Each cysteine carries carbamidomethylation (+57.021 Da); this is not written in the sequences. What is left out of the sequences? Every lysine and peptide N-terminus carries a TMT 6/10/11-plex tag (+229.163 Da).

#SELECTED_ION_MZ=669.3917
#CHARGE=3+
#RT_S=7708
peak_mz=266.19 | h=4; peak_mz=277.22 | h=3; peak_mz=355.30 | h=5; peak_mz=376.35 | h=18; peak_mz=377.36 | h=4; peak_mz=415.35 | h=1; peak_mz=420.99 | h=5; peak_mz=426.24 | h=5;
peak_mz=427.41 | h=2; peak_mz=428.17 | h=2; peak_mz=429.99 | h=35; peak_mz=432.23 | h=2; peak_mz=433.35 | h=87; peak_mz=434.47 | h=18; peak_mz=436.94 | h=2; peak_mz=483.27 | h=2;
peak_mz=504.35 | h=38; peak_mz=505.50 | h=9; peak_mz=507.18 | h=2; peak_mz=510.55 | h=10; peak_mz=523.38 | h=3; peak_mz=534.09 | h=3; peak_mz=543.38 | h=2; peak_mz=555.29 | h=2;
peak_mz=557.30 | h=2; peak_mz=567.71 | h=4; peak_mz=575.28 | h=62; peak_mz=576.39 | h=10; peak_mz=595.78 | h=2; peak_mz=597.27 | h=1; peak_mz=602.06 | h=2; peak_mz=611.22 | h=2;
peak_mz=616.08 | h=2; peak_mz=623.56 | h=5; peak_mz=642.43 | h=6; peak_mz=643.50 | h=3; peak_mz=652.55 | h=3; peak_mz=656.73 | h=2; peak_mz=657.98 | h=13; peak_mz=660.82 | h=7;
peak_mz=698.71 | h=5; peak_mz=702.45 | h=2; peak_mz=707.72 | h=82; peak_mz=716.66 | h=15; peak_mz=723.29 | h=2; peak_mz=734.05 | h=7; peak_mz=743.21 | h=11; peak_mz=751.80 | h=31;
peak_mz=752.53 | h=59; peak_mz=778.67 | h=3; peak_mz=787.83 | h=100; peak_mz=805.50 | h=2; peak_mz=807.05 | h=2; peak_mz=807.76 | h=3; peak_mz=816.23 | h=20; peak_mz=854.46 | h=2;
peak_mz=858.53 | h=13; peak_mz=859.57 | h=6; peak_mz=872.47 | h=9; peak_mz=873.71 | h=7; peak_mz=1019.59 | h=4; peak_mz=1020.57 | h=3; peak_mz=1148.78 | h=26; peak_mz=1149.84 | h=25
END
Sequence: SLLVTEFEPSVAAGK (99%)
Modified residues: only the fixed ones | Chemical formula: C86[13C]8H154N18[15N]2O27 | Matched intensity: 77% | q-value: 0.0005 | Source protein: Aminoacyl tRNA synthase complex-interacting multifunctional protein 1 (PAPYR_3929, A0ABQ8UN33) | Protein's organism: Paratrimastix pyriformis | Observed mass: 2005.153 Da | Termini: one end was not made by the enzyme
Assignments: 376.35: y(1) | 433.35: y(2) | 504.35: y(3) | 575.28: y(4) | 858.53: y(7) | 429.99: y(7)++ | 543.38: b(3) | 642.43: b(4) | 872.47: b(6) | 1019.59: b(7) | 510.55: b(7)++ | 1148.78: b(8) | 716.66: b(11)++ | 751.80: b(12)++ | 787.83: b(13)++ | 816.23: b(14)++ | 854.46: b(6)-H2O | 657.98: b(10)-H2O++ | 707.72: b(11)-H2O++ | 807.05: b(14)-H2O++ | 743.21: b(12)-H2O++ or b(5) | 377.36: y(1) 13C | 434.47: y(2) 13C | 505.50: y(3) 13C | 576.39: y(4) 13C | 643.50: b(4) 13C | 859.57: y(7) 13C | 1020.57: b(7) 13C

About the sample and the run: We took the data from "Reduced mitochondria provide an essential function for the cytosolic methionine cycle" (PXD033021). The analysed material came from Paratrimastix pyriformis. Conditions of this sample: material: cells; tmt channels: differential centrifugation subcellular fractions (LOPIT). enzyme=trypsin. Instrument = Orbitrap Fusion; fragmentation = CID. Expect fragment mass errors of up to 0.5 m/z.